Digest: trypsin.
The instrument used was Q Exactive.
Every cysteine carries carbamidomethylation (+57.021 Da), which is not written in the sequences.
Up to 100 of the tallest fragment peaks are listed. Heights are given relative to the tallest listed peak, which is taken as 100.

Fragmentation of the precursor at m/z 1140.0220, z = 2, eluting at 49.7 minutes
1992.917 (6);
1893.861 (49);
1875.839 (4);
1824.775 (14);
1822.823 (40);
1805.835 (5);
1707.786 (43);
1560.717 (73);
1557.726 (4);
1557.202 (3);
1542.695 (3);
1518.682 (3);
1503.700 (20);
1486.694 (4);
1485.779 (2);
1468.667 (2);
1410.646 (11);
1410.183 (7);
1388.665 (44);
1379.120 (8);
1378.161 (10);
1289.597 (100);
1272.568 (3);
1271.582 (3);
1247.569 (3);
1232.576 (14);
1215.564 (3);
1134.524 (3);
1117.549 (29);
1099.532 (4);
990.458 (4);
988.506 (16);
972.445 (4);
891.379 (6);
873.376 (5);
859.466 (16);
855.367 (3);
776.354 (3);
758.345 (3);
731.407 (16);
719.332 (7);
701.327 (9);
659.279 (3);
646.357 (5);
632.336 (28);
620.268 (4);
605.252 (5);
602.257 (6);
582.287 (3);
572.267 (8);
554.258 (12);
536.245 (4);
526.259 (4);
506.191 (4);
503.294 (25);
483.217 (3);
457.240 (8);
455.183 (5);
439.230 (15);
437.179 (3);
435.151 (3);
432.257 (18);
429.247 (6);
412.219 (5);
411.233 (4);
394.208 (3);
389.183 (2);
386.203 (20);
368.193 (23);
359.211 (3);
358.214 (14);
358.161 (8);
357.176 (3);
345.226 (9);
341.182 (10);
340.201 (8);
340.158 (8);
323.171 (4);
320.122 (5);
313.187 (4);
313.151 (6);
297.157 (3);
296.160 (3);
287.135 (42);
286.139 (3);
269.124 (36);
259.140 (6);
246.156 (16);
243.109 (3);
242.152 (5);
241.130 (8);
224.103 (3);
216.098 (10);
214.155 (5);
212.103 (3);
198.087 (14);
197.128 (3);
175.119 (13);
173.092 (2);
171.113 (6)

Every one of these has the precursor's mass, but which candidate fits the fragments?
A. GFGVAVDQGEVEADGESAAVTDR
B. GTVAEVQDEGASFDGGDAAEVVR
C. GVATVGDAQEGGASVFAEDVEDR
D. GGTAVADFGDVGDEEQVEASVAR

D, peptide GGTAVADFGDVGDEEQVEASVAR. Matched b and y ions per candidate: 2 for A, 1 for B, 1 for C and 28 for D.

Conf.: 99%
Interpreted peaks: 171.113 is int AV, 173.092 is int TA, 175.119 is y1, 198.087 is b3-H2O, 216.098 is b3, 242.152 is int AVA, 246.156 is y2, 259.140 is a4, 269.124 is b4-H2O, 286.139 is int VAD, 287.135 is b4, 320.122 is int DFG, 345.226 is y3, 357.176 is int EQV, 368.193 is b5-H2O, 386.203 is b5, 429.247 is a6, 432.257 is y4, 435.151 is int DFGD, 439.230 is b6-H2O, 457.240 is b6, 503.294 is y5, 554.258 is b7-H2O, 572.267 is b7, 632.336 is y6, 701.327 is b8-H2O, 719.332 is b8, 731.407 is y7, 758.345 is b9-H2O, 776.354 is b9, 859.466 is y8, 873.376 is b10-H2O, 891.379 is b10, 972.445 is b11-H2O, 988.506 is y9, 990.458 is b11, 1099.532 is y10-H2O, 1117.549 is y10, 1232.576 is y11, 1271.582 is y12-H2O, 1272.568 is y12-NH3, 1289.597 is y12, 1388.665 is y13, 1503.700 is y14, 1542.695 is y15-H2O, 1560.717 is y15, 1707.786 is y16, 1822.823 is y17, 1875.839 is y18-H2O, 1893.861 is y18, 1992.917 is y19